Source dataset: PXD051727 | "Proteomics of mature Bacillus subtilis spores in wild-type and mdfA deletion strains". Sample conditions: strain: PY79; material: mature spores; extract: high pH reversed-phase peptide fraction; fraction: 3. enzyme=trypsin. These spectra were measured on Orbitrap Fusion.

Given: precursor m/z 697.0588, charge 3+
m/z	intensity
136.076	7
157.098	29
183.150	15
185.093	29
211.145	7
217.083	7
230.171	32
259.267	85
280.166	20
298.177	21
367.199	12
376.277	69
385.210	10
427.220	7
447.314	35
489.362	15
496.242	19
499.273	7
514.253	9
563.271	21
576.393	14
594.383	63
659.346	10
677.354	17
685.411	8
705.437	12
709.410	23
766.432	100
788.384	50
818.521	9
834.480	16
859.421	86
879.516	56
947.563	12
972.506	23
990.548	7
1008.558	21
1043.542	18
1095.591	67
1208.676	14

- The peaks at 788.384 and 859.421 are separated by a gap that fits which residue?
  The difference is 71.037, which corresponds to alanine (A), residue mass 71.037.

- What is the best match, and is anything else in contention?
  (tmt)-AM(ox)DPQALAVLEESLK(tmt)
Estimated probability: 99%

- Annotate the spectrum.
  whole tag	230.171
y1	376.277
y2	489.362
b3-CH4SO	499.273
b3	563.271
y3	576.393
y4	705.437
b5	788.384
y5	834.480
b6	859.421
y6	947.563
b7	972.506
b8	1043.542

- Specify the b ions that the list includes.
  b3, b5, b6, b7 and b8.